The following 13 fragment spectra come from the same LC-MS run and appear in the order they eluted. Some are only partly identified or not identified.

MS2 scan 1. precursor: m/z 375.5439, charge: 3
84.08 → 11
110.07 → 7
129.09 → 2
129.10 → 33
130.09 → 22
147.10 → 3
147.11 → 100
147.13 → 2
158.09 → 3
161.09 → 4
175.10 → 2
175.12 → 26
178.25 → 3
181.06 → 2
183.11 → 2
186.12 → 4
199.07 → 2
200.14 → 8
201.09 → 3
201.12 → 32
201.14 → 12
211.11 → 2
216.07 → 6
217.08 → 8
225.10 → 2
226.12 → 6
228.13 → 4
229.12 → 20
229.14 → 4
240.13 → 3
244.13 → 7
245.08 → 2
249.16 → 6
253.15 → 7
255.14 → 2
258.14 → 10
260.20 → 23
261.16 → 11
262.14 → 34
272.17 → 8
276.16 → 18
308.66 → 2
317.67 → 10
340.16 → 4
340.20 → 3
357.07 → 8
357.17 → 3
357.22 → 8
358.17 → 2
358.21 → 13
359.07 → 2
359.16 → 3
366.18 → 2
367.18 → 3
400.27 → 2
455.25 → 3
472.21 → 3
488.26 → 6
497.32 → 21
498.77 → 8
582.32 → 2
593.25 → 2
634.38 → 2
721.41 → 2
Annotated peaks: none made
Possible identities: unidentified
Observed mass: 1123.610 Da

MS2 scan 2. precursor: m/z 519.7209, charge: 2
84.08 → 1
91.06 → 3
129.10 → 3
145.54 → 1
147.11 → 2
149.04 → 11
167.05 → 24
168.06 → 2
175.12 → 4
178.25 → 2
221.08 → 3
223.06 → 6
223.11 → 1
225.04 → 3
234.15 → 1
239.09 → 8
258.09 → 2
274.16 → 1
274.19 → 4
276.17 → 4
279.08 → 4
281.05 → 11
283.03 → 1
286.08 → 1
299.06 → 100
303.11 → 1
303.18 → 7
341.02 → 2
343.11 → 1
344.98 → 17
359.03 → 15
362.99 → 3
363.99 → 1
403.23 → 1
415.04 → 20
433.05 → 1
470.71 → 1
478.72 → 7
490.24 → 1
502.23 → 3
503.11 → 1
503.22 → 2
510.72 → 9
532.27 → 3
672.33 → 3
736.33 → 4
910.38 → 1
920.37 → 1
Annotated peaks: y1 = 175.12, y2 = 274.19, y3 = 403.23, y4 = 532.27, y6 = 736.33, y7 = 910.38, b2 = 303.11, y6-CH4SO = 672.33, b2-NH3 = 286.08, b3-NH3 = 343.11, precursor-H2O²⁺ = 510.72
Possible identities:
1. QC[+71.0371]GM[+15.9949]EEVR, probable
Observed mass: 1037.427 Da

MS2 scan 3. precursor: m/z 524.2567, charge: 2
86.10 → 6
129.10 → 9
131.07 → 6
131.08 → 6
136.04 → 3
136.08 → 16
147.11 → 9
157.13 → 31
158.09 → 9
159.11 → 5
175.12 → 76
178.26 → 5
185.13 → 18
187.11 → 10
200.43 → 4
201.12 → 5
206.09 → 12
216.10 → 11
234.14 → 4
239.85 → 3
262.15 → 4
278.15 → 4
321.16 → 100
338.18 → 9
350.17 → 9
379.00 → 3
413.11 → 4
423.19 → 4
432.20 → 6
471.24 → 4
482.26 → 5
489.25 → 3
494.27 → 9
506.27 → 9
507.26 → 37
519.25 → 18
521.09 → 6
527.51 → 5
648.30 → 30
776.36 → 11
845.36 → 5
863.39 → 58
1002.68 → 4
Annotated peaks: y1 = 175.12, y2 = 262.15, y4 = 519.25, y5 = 648.30, y6 = 776.36, y7 = 863.39, y7²⁺ = 432.20, b2 = 185.13, y1-NH3 = 158.09, y7-H2O = 845.36, y7-H2O²⁺ = 423.19, a2 = 157.13, internal LS = 201.12, internal SQ = 216.10, L/I immonium = 86.10
Possible identities:
1. ALSQEEQSR, confident
Theoretical neutral mass: 1046.4993 Da | Precursor error: -0.4 ppm | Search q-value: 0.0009 | Observed mass: 1046.499 Da

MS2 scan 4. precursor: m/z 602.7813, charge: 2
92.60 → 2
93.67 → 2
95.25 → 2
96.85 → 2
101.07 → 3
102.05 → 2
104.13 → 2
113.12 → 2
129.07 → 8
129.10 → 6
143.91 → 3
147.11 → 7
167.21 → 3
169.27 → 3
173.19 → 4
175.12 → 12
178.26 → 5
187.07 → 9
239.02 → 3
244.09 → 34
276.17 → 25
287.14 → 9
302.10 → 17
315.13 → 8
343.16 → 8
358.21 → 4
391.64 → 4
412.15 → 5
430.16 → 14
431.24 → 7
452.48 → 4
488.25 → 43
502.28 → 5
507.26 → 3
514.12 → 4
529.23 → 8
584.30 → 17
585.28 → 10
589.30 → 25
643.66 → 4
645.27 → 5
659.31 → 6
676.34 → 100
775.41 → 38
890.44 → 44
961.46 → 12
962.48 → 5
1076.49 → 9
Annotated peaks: y1 = 175.12, y3 = 431.24, y4 = 502.28, y5 = 589.30, y6 = 676.34, y7 = 775.41, y8 = 890.44, y9 = 961.46, y10 = 1076.49, b2 = 129.07, b3 = 244.09, b4 = 315.13, b5 = 430.16, b6 = 529.23, y6-NH3 = 659.31, b5-H2O = 412.15, a2 = 101.07, a4 = 287.14, internal AD = 187.07, internal DAD = 302.10
Possible identities:
1. GADADVSSAQQR, confident
Theoretical neutral mass: 1203.5480 Da | Precursor error: +0.0 ppm | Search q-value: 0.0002 | Observed mass: 1203.548 Da

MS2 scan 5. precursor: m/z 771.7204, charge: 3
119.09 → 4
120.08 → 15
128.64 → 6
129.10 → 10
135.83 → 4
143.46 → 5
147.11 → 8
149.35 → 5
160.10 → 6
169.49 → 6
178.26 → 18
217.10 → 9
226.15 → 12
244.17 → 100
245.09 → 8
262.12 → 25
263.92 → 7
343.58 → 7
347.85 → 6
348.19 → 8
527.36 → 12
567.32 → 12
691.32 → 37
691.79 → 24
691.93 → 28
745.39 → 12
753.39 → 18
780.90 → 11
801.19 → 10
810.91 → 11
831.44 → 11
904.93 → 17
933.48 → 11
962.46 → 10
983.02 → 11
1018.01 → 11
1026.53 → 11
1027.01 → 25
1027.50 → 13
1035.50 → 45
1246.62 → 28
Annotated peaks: y1 = 147.11, y2 = 244.17, y13²⁺ = 745.39, y14²⁺ = 780.90, y15²⁺ = 831.44, y18²⁺ = 983.02, y19²⁺ = 1026.53, b2 = 262.12, b19²⁺ = 1035.50, y1-H2O = 129.10, y2-H2O = 226.15, y19-NH3²⁺ = 1018.01, b2-NH3 = 245.09, F immonium = 120.08
Possible identities:
1. FNSTTTTAPSHKDDVRPVDPK, probable
Theoretical neutral mass: 2312.1397 Da | Precursor error: -0.1 ppm | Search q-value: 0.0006 | Observed mass: 2312.139 Da

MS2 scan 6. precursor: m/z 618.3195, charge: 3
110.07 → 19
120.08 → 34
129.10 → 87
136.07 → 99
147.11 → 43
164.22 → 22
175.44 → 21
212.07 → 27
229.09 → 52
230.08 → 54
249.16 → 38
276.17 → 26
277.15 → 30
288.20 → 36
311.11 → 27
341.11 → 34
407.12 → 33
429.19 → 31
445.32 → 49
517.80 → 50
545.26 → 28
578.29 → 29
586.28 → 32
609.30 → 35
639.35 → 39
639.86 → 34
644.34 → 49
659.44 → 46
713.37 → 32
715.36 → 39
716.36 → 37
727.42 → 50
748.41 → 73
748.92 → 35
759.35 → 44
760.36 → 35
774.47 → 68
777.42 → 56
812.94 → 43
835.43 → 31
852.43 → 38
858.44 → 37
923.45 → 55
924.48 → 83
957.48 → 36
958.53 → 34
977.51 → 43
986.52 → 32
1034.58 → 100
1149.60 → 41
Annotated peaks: y1 = 147.11, y4 = 445.32, y6 = 659.44, y7 = 774.47, y9 = 1034.58, y9²⁺ = 517.80, y10 = 1149.60, y11²⁺ = 639.35, y13²⁺ = 748.41, y14²⁺ = 812.94, b2 = 229.09, y1-H2O = 129.10, b2-NH3 = 212.07, b3-NH3 = 341.11, F immonium = 120.08, Y immonium = 136.07
Possible identities:
1. NNEAFKDPYDTLGLKK, confident
Theoretical neutral mass: 1851.9367 Da | Precursor error: -0.0 ppm | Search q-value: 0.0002 | Observed mass: 1851.937 Da

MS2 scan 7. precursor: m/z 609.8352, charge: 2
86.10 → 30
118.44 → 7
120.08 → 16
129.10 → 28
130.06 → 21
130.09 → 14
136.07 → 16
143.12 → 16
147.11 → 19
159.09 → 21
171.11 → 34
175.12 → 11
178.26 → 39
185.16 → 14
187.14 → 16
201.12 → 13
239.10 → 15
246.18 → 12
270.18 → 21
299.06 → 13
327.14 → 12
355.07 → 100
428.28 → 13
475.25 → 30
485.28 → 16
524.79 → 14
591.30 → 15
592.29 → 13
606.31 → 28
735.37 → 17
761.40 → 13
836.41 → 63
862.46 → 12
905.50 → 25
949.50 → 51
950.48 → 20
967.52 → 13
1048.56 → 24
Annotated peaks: y1 = 175.12, y4 = 606.31, y5 = 735.37, y6 = 836.41, y7 = 949.50, y7²⁺ = 475.25, y8 = 1048.56, y8²⁺ = 524.79, b2 = 171.11, b3 = 270.18, a2 = 143.12, L/I immonium = 86.10, F immonium = 120.08
Possible identities:
1. GLVLTEHFFR, confident
Theoretical neutral mass: 1217.6557 Da | Precursor error: +0.1 ppm | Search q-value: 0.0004 | Observed mass: 1217.656 Da

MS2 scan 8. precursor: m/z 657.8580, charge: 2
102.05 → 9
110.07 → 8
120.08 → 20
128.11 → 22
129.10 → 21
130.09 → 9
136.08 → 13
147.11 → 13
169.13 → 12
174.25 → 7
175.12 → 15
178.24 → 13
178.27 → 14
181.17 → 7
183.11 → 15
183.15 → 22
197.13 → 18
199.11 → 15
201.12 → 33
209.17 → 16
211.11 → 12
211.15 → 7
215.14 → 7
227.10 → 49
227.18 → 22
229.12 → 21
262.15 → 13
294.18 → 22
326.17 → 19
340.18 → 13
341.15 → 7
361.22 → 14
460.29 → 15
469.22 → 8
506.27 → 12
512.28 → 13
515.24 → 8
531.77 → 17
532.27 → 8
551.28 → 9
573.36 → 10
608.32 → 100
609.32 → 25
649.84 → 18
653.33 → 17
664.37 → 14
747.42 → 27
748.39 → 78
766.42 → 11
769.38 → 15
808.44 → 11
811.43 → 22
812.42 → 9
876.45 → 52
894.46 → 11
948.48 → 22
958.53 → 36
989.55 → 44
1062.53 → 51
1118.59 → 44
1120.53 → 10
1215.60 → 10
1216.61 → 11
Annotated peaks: y1 = 175.12, y2 = 262.15, y3 = 361.22, y4 = 460.29, y6 = 747.42, y7 = 876.45, y8 = 989.55, y9 = 1118.59, y10²⁺ = 608.32, b2 = 197.13, b3 = 326.17, y9-NH3²⁺ = 551.28, a2 = 169.13, E immonium = 102.05
Possible identities:
1. VPEIEC[+71.0371]LVVSR, probable
Observed mass: 1313.701 Da

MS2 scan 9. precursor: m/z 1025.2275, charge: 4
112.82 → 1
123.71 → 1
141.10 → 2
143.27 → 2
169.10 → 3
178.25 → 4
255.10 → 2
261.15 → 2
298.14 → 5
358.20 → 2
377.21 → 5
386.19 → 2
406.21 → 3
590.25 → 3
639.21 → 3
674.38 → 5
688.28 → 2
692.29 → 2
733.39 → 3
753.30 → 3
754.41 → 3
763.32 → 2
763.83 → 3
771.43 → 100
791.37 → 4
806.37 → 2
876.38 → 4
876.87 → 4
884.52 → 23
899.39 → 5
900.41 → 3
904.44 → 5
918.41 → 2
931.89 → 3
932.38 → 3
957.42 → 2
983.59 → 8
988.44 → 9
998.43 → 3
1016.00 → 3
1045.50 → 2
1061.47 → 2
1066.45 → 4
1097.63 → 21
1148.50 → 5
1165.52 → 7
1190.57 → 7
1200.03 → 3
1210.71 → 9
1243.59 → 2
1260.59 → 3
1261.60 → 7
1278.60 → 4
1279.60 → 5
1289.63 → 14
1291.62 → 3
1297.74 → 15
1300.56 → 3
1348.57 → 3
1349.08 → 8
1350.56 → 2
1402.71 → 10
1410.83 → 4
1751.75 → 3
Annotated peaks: y4 = 406.21, y10 = 988.44, y14²⁺ = 763.32, y16 = 1751.75, y16²⁺ = 876.38, y21²⁺ = 1200.03, y24²⁺ = 1348.57, y24³⁺ = 899.39, b3 = 386.19, b6 = 733.39, b10 = 1190.57, b11 = 1289.63, b12 = 1402.71, y6-H2O = 590.25, y17-NH3²⁺ = 931.89, b2-H2O = 255.10, b22-NH3²⁺ = 1278.60, a3 = 358.20, internal PAE = 298.14, y14²⁺ 13C = 763.83
Possible identities:
1. [+42.0106]-TEILPHVNDEVLPAEYELNQPEPEHC[+71.0371]PGPESDMAGK, probable
Observed mass: 4096.881 Da

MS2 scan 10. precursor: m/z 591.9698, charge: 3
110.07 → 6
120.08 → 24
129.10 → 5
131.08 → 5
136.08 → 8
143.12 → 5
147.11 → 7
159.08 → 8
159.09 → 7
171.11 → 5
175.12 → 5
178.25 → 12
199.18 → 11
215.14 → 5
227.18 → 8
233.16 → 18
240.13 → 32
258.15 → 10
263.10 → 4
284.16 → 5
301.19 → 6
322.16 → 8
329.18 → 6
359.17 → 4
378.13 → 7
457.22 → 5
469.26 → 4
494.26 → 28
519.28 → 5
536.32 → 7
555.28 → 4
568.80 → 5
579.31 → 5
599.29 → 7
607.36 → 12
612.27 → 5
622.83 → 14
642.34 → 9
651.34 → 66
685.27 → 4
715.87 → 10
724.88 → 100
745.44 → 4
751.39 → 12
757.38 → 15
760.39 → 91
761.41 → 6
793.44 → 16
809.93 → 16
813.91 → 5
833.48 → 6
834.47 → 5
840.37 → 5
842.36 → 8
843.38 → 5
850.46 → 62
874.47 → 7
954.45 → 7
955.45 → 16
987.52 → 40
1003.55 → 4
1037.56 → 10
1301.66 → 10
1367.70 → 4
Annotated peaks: y1 = 147.11, y6 = 761.41, y7 = 874.47, y8 = 1037.56, y8²⁺ = 519.28, y9²⁺ = 568.80, y12²⁺ = 757.38, y13²⁺ = 813.91, y1-H2O = 129.10, y2-H2O = 258.15, a2 = 233.16, F immonium = 120.08, Y immonium = 136.08
Possible identities:
1. FLFDDVYLDKEIEK, probable
Theoretical neutral mass: 1772.8873 Da | Precursor error: +0.2 ppm | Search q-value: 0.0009 | Observed mass: 1772.888 Da

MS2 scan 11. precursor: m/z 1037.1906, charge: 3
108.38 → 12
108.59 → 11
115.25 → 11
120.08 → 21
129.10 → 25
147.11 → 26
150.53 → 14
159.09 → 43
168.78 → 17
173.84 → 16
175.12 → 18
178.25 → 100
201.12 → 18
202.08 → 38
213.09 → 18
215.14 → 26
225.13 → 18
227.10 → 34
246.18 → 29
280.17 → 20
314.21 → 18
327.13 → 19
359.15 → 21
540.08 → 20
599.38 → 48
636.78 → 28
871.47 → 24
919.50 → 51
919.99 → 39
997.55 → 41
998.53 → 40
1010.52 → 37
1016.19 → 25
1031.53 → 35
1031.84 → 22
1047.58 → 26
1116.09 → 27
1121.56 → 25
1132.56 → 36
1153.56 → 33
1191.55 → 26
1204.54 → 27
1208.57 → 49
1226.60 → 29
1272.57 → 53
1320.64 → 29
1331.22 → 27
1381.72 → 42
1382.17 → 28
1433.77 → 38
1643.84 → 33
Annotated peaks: y1 = 147.11, y2 = 246.18, y9 = 1132.56, y11 = 1320.64, y16²⁺ = 919.50, y17²⁺ = 997.55, b2 = 202.08, b11 = 1272.57, y1-H2O = 129.10, b11-CH4SO = 1208.57, F immonium = 120.08, W immonium = 159.09
Possible identities:
1. SNM(ox)TSTNQHVRPPPILTSPNDFLNWVK, probable
Theoretical neutral mass: 3108.5451 Da | Precursor error: +1.6 ppm | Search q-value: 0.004 | Observed mass: 3108.550 Da

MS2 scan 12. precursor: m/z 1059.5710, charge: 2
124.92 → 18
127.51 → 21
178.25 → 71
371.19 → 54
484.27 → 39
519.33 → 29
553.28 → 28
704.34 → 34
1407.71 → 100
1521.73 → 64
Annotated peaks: y12 = 1407.71, b4 = 371.19, b5 = 484.27
Possible identities:
1. EGAILINPWDINHVAQSIK, possible
Observed mass: 2117.127 Da

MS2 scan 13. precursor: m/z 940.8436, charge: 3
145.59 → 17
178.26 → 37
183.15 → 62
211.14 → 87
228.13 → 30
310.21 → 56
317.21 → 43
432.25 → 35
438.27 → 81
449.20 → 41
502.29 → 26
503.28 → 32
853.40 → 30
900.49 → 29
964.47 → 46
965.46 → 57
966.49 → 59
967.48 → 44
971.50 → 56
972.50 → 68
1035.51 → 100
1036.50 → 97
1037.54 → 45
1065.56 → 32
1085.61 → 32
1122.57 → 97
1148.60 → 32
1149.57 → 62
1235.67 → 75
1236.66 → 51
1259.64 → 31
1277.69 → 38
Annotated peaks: y3 = 317.21, y5 = 502.29, y9 = 964.47, y10 = 1035.51, y11 = 1148.60, b4 = 449.20, b8 = 853.40, b9 = 966.49, b10 = 1065.56, b11 = 1122.57, b12 = 1235.67, y10-CH4SO = 971.50, y12-NH3 = 1259.64, internal PIV = 310.21, internal PIVQ = 438.27, y10-CH4SO 13C = 972.50
Possible identities:
1. YGIDTVFGIVGIPIVQLADTM(ox)VANGIK, probable
Theoretical neutral mass: 2819.5143 Da | Precursor error: -1.9 ppm | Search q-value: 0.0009 | Observed mass: 2819.509 Da

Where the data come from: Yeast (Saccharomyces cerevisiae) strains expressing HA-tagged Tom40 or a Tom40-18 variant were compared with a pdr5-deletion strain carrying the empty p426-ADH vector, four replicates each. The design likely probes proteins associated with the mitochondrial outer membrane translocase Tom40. Sample conditions: organism: Saccharomyces cerevisiae. Proteolysis: trypsin. Fragmentation by HCD.